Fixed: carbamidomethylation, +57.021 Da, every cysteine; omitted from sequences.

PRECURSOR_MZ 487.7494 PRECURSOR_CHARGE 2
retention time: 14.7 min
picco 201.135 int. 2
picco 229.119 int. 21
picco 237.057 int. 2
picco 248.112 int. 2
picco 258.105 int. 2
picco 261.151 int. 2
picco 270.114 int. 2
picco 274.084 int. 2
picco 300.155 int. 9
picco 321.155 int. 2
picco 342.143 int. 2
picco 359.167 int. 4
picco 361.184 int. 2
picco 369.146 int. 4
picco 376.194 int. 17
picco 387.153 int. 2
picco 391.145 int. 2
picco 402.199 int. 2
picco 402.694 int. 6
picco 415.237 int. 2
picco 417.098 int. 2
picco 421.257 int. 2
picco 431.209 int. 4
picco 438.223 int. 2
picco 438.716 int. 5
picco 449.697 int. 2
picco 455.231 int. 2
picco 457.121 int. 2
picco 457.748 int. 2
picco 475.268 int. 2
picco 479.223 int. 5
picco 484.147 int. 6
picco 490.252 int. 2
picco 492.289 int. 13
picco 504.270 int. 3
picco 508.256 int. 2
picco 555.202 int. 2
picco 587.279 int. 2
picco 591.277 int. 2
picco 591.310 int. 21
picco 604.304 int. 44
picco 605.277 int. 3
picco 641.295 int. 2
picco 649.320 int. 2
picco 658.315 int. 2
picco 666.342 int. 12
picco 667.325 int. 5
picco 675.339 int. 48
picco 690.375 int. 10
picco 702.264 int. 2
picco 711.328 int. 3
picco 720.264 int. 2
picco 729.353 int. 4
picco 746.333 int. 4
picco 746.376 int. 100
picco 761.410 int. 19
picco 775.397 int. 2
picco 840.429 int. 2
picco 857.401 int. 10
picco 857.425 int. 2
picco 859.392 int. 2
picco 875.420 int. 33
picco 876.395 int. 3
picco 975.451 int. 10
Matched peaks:
  229.119 b(2)
  300.155 b(3)
  359.167 y(3)-NH3
  376.194 y(3)
  387.153 EAAD internal
  587.279 y(5)-NH3
  604.304 y(5)
  658.315 y(6)-NH3
  675.339 y(6)
  729.353 y(7)-NH3
  746.376 y(7)
  857.401 y(8)-H2O
  875.420 y(8)
Match: VEAADLSNR, firm, 99%
Chemical formula: C39H67N13O16
Bonds covered: 5 of 8
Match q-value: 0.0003
Source protein: Methyl-accepting chemotaxis protein (CCNA_02402, A0A0H3CAJ9)
Stretches of unproven order: D5-L6, S7-R9

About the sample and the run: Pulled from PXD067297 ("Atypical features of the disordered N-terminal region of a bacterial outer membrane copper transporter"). Species sampled: Caulobacter vibrioides NA1000. Sample details: strain: NA1000; medium: PYE. Digest: trypsin. Acquisition was done on timsTOF Pro.